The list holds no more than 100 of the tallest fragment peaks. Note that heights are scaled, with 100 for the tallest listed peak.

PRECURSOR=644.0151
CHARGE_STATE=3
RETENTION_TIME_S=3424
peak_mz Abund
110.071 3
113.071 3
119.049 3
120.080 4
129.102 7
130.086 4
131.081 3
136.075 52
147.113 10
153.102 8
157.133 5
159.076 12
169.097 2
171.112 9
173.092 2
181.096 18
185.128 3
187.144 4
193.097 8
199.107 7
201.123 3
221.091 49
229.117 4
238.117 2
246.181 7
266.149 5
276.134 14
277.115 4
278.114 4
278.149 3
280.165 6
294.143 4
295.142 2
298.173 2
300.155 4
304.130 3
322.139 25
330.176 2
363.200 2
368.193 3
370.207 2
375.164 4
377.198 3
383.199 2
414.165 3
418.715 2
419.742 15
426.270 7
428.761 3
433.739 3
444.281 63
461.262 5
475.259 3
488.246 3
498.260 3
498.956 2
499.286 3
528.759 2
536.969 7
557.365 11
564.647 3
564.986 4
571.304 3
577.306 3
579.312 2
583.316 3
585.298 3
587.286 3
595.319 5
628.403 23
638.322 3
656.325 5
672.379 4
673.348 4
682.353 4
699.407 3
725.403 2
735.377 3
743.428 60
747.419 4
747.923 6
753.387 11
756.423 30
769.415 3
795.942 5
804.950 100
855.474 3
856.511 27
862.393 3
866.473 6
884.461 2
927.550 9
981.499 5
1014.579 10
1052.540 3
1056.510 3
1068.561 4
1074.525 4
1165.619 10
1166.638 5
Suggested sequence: YGTPPASK[+114.0429]SAIDALPTVK
ID confidence: 0.99
Other contenders: nothing close
Intensity explained: 76%
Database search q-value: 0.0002
Stretches of unproven order: Y1-G2, P5-A6, S7-K8, P15-T16
Assignments:
147.113 y1
246.181 y2
444.281 y4
557.365 y5
628.403 y6
743.428 y7
856.511 y8
428.761 y8++
927.550 y9
1014.579 y10
672.379 y12++
756.423 y14++
804.950 y15++
536.969 y15+++
855.474 y16++
221.091 b2
322.139 b3
587.286 b6
1074.525 b10
129.102 y1-H2O
130.086 y1-NH3
426.270 y4-H2O
747.419 y14-H2O++
795.942 y15-H2O++
304.130 b3-H2O
1056.510 b10-H2O
528.759 b10-H2O++
585.298 b11-H2O++
193.097 a2
294.143 a3
131.081 internal-GT-CO
157.133 internal-AI-CO
159.076 internal-GT
169.097 internal-PA
171.112 internal-TP-CO
181.096 internal-TP-H2O
185.128 internal-AI
199.107 internal-TP
201.123 internal-TV
229.117 internal-ID
266.149 internal-PPA
280.165 internal-PTV-H2O
298.173 internal-PTV
300.155 internal-AID
330.176 internal-SK[+114.0429]
488.246 internal-ASK[+114.0429]S
595.319 internal-PPASK[+114.0429]
682.353 internal-PPASK[+114.0429]S
136.075 imm Y
747.923 y14-H2O++ isotope

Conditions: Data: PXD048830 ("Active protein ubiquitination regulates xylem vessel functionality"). The origin of the sample is Arabidopsis thaliana. Sample details: material: seedling; treatment: dexamethasone (DEX); dose: 10 uM; time: 6 h; medium: Murashige and Skoog medium; extract: ubiquitin remnant (K-ε-GG) peptide immunoprecipitation. The proteins had been digested by trypsin. Fragmentation was carried out by HCD, with Q Exactive Plus as the instrument.